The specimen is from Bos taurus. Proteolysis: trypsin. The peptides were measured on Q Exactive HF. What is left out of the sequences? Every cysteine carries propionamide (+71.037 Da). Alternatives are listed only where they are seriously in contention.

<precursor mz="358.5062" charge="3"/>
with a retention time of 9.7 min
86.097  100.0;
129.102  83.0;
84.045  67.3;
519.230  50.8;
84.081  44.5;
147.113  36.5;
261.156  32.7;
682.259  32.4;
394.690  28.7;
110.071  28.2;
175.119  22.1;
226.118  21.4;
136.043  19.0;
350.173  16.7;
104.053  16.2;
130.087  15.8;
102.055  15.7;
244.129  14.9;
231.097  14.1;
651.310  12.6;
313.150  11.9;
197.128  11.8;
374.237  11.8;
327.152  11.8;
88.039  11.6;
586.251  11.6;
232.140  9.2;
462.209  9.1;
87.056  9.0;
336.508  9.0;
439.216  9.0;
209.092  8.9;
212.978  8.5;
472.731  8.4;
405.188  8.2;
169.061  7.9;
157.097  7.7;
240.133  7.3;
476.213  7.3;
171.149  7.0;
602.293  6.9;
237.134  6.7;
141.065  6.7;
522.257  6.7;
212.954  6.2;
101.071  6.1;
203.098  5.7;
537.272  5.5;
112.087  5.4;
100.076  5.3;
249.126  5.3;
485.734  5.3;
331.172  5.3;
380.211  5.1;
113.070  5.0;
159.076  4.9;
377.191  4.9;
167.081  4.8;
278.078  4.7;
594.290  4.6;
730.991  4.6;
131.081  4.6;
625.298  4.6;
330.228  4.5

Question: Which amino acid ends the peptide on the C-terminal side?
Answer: K (lysine).

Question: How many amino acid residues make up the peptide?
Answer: It has 10 residues.

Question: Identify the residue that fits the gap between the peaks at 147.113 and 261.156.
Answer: Here the gap is 114.043, a match for asparagine (N) with its residue mass of 114.043.

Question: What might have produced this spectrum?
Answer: EGVHGGM[Dioxidation]INK [90%]

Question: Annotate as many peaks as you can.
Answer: 84.045 is Imm-E-H2O; 84.081 is Imm-K-NH3; 86.097 is Imm-L/I; 87.056 is Imm-N; 102.055 is a1; 104.053 is Imm-M; 110.071 is Imm-H; 129.102 is y1-H2O; 130.087 is y1-NH3; 131.081 is y2 2+; 147.113 is y1; 157.097 is GV internal; 159.076 is a2; 169.061 is b2-H2O; 203.098 is b4-H2O 2+; 237.134 is VH internal; 244.129 is y2-NH3; 261.156 is y2; 278.078 is GGM[Dioxidation] internal; 374.237 is y3; 394.690 is y7 2+; 405.188 is b4-H2O; 462.209 is b5-H2O; 472.731 is y9 2+; 519.230 is b6-H2O; 537.272 is y4; 594.290 is y5; 651.310 is y6; 682.259 is b7-H2O

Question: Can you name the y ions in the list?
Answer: y1, y2, y3, y4, y5, y6, y7 and y9.

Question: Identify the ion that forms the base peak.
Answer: m/z 86.097 is due to Imm-L/I, that is, the immonium ion of leucine or isoleucine.

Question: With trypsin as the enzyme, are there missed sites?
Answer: No missed sites.